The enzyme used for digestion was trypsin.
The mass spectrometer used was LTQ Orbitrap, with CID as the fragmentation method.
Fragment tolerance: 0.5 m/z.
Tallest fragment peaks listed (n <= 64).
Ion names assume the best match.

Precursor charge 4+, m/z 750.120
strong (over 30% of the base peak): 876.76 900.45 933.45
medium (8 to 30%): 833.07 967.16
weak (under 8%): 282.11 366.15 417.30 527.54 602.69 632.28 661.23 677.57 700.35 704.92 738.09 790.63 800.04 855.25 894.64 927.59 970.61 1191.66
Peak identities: {"790.63": "y14(2+)", "661.23": "y18(3+)", "800.04": "y22(3+)", "833.07": "y23(3+) +V", "876.76": "y24(3+) +M", "900.45": "y25(3+) +A", "933.45": "y26(3+) +V", "967.16": "y27(3+) +T"}
Top hit: VTVAMVDAVMSGKEPEVNDTKTYDNGVK (confidence 99%)
Bond coverage: 8 of 27
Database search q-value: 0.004